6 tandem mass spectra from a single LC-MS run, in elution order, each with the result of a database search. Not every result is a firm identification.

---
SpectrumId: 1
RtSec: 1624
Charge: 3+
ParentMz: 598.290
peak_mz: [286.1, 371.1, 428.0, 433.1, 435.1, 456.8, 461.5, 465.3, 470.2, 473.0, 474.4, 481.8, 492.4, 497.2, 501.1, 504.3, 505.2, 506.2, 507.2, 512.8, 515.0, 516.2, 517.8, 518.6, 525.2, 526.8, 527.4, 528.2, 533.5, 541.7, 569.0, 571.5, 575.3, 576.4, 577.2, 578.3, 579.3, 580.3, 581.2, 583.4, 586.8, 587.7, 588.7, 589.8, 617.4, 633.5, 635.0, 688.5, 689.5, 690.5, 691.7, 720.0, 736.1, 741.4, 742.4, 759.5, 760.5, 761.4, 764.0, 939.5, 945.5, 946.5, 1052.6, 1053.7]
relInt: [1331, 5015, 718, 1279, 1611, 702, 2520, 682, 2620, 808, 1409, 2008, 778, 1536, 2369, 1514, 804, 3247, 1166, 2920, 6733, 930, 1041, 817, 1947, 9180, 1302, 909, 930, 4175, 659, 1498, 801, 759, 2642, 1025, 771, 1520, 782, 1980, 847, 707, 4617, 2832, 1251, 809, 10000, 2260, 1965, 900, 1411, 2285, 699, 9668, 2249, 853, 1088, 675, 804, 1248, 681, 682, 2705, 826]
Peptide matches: unidentified

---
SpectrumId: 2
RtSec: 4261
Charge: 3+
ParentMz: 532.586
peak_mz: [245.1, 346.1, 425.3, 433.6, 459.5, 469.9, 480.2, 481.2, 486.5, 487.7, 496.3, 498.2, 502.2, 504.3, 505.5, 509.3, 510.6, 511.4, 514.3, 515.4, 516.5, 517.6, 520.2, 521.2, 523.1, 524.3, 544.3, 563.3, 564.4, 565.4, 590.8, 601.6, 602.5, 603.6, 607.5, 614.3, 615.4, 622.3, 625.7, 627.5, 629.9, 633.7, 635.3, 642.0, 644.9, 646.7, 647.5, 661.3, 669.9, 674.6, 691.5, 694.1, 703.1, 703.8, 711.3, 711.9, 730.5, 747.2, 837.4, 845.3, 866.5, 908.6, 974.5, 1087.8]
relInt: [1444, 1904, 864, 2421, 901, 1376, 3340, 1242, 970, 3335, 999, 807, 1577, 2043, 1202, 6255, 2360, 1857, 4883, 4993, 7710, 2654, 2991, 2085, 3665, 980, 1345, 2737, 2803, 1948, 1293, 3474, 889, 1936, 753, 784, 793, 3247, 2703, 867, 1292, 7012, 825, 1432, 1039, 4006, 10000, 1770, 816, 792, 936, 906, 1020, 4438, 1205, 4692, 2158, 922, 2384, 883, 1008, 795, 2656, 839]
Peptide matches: {"(cam)-SIDDLEDELYAQK": "70%", "something unlisted": "30%"}
Fragment assignments: y3 346.1, y7^2+ 433.6, b8^2+ 487.7, y8^2+ 498.2, y4 509.3, b9^2+ 544.3, y5 622.3, b10^2+ 625.7, y11^2+ 669.9, b6 730.5, b7 845.3, y7 866.5, b8 974.5

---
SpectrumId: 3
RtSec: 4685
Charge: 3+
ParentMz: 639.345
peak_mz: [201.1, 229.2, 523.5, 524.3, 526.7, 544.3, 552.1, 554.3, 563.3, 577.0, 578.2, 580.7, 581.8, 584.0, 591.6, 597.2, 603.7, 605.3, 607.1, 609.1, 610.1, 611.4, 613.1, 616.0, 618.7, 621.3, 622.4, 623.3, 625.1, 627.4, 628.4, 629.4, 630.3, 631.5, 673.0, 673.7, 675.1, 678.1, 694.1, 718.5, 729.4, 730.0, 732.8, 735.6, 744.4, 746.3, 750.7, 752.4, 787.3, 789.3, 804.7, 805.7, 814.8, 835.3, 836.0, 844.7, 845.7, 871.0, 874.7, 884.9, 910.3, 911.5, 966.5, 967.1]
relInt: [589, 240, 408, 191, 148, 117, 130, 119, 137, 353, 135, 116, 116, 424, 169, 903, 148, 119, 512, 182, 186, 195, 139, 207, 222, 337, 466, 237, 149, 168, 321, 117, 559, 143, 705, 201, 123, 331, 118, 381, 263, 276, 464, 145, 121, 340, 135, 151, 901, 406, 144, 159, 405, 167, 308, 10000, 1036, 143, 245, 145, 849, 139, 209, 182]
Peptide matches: {"DIDDLELTLAK(cam)VEKEK": "10%", "DIDDLELTLAKVEK(cam)EK": "10%", "DIDDLE(cam)LTLAKVEKEK": "5%", "something unlisted": "75%"}
Fragment assignments, taking the likeliest candidate: a2 201.1, b2 229.2, y11^2+ 673.0, y12^2+ 729.4, y13^2+ 787.3, y14^2+ 844.7

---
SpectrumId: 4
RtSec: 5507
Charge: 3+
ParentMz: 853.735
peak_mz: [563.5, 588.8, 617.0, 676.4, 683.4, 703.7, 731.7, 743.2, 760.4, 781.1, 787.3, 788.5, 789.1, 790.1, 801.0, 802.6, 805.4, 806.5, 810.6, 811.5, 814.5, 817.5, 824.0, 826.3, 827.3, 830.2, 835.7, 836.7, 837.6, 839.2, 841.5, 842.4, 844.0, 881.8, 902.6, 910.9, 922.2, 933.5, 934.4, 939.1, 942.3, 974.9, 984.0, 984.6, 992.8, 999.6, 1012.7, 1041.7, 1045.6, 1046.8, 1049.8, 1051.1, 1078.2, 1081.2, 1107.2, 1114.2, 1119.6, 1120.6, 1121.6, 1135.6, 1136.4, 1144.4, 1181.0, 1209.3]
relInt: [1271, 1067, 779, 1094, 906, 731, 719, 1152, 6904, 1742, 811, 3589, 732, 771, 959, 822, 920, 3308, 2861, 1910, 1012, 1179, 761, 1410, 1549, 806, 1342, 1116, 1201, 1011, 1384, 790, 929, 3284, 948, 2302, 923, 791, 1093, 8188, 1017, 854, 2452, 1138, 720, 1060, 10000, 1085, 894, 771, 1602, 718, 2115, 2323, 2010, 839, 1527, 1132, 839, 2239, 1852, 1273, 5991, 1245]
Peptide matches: {"AAFDMFDADGGGD(cam)ISVKELGTVMR": "40%", "AAFDMFD(cam)ADGGGDISVKELGTVMR": "10%", "AAFDMFDADGGGDISVK(cam)ELGTVMR": "5%", "AAFDMFDAD(cam)GGGDISVKELGTVMR": "5%", "something unlisted": "40%"}
Fragment assignments, taking the likeliest candidate: y5 563.5, y11^2+ 617.0, y6 676.4, b6 683.4, y13^2+ 731.7, y14^2+ 760.4, y15^2+ 788.5, y7 805.4, y22^3+ 806.5, y17^2+ 881.8, y8 933.5, y18^2+ 939.1, y19^2+ 1012.7, b21^2+ or y20^2+ 1078.2, y10 1119.6, y10 iso1 1120.6, y21^2+ 1135.6, y22^2+ 1209.3

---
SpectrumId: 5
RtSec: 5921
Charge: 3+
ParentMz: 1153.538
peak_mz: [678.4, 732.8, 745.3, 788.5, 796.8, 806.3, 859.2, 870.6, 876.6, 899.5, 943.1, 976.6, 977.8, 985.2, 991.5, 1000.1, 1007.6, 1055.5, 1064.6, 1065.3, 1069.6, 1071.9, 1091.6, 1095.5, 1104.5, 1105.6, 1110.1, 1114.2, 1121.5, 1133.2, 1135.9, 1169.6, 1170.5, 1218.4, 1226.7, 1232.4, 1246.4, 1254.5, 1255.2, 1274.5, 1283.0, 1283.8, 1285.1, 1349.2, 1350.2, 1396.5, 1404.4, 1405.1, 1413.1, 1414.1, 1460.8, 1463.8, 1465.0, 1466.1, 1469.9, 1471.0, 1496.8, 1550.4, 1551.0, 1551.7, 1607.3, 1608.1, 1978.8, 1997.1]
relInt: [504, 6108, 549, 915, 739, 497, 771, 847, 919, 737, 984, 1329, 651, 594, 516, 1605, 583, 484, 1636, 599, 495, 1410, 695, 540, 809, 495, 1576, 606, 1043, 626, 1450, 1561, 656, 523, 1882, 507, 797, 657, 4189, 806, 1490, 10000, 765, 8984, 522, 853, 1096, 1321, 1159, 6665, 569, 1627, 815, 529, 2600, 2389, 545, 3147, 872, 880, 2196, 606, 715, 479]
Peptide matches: {"NMNC(cam)IEMGGNPLEN(deam)SGFEPGAFDGLKLNYLR": "45%", "something unlisted": "55%"}
Fragment assignments: y5 678.4, y13^2+ 732.8, b6-17 745.3, y6-18 or b14^2+ 788.5, y15^2+ 870.6, y8 976.6, y8 iso1 977.8, y18^2+ 1000.1, b9 1007.6, y19^2+ 1064.6, y29^3+ 1071.9, y9 1091.6, b10-17 1104.5, b10-17 iso1 1105.6, b10 1121.5, y21^2+ 1169.6, b11 1218.4, y22^2+ 1226.7, y23^2+ 1255.2, y24^2+ 1283.8, y25^2+ 1349.2, y26-17^2+ or y26-18^2+ 1405.1, y26^2+ 1414.1, b13 1460.8, y13 1463.8, y13 iso1 1465.0, y28^2+ 1550.4, y29^2+ 1607.3, b18-17 1978.8

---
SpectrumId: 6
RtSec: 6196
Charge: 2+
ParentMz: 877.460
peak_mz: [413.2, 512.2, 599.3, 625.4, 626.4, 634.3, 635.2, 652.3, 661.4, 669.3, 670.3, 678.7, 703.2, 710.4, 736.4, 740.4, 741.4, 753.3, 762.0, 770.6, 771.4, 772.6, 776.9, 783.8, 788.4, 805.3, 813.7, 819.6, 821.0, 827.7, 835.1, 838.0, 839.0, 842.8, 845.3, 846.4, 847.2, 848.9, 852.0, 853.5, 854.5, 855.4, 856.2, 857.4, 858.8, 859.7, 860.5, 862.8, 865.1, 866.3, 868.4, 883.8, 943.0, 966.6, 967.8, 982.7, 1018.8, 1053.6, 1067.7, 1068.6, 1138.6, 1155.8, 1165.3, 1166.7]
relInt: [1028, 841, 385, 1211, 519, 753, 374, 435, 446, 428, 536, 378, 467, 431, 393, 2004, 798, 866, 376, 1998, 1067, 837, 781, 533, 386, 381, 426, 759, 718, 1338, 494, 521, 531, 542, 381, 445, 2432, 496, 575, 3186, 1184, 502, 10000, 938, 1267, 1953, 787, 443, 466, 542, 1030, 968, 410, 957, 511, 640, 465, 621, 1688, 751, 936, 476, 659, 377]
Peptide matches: {"(carb)-GIGTDEATIIDIVTHR": "70%", "something unlisted": "30%"}
Fragment assignments: y3 413.2, y4 512.2, y5 625.4, y5 iso1 626.4, b7-18 669.3, y6 740.4, y6 iso1 741.4, b8 788.4, y15^2+ 827.7, y7 853.5, y7 iso1 854.5, precursor-18^2+ 868.4, y8 966.6, y8 iso1 967.8, y9 1067.7, y9 iso1 1068.6, y10 1138.6

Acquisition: Material from Mus musculus was analysed. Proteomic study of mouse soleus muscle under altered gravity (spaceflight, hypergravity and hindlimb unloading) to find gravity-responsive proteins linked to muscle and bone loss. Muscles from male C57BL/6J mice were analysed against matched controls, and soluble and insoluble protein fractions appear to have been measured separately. Digestion enzyme: trypsin. These are CID spectra acquired on LTQ Orbitrap Elite. Fragments were measured at unit resolution, so match them within 0.5 m/z.